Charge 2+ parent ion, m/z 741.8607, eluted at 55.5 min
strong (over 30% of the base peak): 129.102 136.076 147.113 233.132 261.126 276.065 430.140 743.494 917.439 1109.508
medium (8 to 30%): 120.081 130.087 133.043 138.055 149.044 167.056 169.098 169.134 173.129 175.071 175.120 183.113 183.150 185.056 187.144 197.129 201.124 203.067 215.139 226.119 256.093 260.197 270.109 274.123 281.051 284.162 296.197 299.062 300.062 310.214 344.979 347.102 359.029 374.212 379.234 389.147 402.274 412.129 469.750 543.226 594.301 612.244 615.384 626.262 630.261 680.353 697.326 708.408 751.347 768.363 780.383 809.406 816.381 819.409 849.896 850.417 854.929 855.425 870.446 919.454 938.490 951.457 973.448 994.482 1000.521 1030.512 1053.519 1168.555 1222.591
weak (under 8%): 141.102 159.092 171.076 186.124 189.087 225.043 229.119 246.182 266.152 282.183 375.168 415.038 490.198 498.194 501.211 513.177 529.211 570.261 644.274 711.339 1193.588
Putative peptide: M[Oxidation]LIDGQEYDGVVK
Reliability: 0.99
Chemical formula: C64H103N15O23S; Theoretical neutral mass: 1481.7072 Da; Error: -0.2 ppm; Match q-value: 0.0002; Protein match: Inter-alpha-trypsin inhibitor heavy chain 3b, tandem duplicate 1 (LOC127372346, A0A8P4KPX1); Residues: 78-90; Organism: Dicentrarchus labrax; Measured neutral mass: 1481.707 Da
Fragment matches: 129.10 = y1-18, 130.09 = y1-17, 136.08 = Y immonium, 147.11 = y1, 197.13 = b2-64, 233.13 = a2, 246.18 = y2, 261.13 = b2, 310.21 = b3-64, 374.21 = b3, 402.27 = y4, 680.35 = y6, 809.41 = y7, 919.45 = y8-18, 994.48 = y9, 1109.51 = y10, 1222.59 = y11

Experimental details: The sample under study is from Dicentrarchus labrax. Sample conditions: material: blood serum. enzyme=trypsin. What were the spectra measured on? Orbitrap Exploris 480.